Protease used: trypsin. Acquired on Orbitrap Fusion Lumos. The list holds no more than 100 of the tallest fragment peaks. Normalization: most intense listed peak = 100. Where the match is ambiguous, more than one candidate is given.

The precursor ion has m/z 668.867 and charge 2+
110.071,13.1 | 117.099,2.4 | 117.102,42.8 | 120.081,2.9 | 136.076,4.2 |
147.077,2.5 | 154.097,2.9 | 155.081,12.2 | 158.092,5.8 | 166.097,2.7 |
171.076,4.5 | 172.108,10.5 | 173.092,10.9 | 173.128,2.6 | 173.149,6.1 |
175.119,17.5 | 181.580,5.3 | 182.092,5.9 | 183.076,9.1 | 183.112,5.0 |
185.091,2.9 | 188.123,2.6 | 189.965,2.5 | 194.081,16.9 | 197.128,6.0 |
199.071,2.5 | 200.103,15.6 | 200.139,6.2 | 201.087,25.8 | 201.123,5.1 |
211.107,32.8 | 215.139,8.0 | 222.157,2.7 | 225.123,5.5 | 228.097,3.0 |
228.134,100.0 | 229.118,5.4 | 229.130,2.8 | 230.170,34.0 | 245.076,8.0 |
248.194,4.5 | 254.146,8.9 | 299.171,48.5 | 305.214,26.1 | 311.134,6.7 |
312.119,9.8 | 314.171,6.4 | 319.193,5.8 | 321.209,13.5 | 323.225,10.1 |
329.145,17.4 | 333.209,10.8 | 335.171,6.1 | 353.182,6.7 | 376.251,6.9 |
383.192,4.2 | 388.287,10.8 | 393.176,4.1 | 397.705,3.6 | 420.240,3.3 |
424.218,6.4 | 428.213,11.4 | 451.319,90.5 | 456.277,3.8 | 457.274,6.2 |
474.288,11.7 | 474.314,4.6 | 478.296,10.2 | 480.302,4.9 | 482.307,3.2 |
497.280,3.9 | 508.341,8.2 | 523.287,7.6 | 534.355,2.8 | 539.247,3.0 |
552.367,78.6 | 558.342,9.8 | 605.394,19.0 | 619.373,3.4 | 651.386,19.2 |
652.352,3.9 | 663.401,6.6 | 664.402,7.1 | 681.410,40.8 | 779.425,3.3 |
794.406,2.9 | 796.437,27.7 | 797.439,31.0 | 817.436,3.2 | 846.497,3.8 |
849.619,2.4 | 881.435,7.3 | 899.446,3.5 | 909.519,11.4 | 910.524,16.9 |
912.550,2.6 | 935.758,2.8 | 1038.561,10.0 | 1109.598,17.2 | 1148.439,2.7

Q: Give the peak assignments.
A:
internal-QA-CO	172.108
internal-AE-CO	173.092
internal-AE-H2O	183.076
internal-QA	200.103
a_2	200.139
internal-AE	201.087
internal-LD-CO	201.123
b_2-NH3	211.107
b_2	228.134
internal-LD	229.118
internal-DE	245.076
b_3	299.171
tag ion	305.214
internal-QAE-H2O	311.134
internal-AEL	314.171
internal-QAE	329.145
b_4	428.213
y_1	451.319
b_5-H2O	523.287
y_2-H2O	534.355
y_2	552.367
y_3-H2O	663.401
y_3	681.410
y_4	796.437
y_5	909.519
y_6	1038.561
y_7	1109.598

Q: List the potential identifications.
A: VQAELDETK[TMTpro] [near certain]